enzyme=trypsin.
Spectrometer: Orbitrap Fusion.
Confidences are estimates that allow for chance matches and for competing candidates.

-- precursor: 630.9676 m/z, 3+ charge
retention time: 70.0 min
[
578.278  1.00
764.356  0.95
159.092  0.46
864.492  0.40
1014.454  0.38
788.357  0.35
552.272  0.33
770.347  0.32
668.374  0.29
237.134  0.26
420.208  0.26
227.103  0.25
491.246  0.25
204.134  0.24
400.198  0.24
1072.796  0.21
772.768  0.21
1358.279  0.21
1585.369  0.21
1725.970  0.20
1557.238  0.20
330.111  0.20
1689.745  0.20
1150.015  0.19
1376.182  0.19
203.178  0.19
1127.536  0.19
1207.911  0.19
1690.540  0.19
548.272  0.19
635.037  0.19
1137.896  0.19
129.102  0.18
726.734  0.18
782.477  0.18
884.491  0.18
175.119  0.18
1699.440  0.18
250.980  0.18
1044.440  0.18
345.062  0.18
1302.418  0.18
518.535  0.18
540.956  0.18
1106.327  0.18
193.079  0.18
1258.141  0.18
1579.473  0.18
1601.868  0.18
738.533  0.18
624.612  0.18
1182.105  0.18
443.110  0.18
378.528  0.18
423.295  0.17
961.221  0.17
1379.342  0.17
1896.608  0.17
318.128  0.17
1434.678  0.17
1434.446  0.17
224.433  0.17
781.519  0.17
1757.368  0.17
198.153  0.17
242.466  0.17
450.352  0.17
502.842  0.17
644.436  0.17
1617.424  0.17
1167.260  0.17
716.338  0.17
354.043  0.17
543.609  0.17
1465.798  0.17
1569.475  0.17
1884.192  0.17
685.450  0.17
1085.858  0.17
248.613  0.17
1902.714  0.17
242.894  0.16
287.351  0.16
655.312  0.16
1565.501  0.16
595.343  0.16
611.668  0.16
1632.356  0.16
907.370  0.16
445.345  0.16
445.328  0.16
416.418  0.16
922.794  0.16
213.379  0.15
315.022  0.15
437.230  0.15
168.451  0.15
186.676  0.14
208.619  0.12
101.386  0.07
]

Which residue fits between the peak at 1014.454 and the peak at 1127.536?
The step is 113.082; leucine or isoleucine (L/I) has residue mass 113.084 and matches it.

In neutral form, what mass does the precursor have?
A neutral mass of 1889.881 Da follows from (m/z − 1.00728) × 3.

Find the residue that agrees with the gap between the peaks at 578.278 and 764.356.
Observed difference: 186.078. Matching residue: tryptophan (W). Residue mass: 186.079.

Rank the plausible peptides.
1. VHYETTGPEIWSATDGK, confident

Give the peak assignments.
- 129.102: y1-H2O
- 159.092: imm. W
- 204.134: y2
- 237.134: b2
- 400.198: b3
- 420.208: y4
- 491.246: y5
- 552.272: y10++
- 578.278: y6
- 764.356: y7
- 770.347: b7-H2O
- 788.357: b7
- 1014.454: b9
- 1127.536: b10

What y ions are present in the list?
y2, y4, y5, y6, y7 and y10.

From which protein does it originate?
Cysteine synthase (CHLRE_16g685550v5, A8ISA9), residues 191 to 207 (other genes whose proteins hold it: 1).